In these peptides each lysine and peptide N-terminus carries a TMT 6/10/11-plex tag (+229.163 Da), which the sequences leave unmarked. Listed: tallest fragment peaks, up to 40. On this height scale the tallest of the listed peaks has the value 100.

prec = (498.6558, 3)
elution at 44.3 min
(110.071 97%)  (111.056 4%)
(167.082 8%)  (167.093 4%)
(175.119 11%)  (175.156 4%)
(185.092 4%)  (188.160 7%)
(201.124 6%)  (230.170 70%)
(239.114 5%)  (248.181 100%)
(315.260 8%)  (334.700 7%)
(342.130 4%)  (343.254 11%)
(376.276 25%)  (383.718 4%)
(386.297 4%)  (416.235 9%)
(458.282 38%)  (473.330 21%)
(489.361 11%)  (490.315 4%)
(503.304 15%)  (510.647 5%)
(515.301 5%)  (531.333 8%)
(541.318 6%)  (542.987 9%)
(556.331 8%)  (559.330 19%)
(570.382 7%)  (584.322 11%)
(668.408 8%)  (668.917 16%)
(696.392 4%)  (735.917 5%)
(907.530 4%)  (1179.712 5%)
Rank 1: KTTTDLK
Confidence: 90%
Elemental formula: C58[13C]12H123N12[15N]3O19; Calculated monoisotopic mass: 1492.9433 Da; Bond coverage: 3 of 6; Protein's organism: Homo sapiens; Order not fixed by the main ion series: T2-D5
Assignments:
- cleaved tag, 230.170
- y1, 376.276
- y2, 489.361
- b5++, 503.304
- y6, 907.530

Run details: Taxonomy: Homo sapiens. The sample: strain: HUDEP2; material: cells; mixed conditions: wild type and HBB knockout. Protease used: trypsin. MS/MS on LTQ Orbitrap, fragmentation by HCD.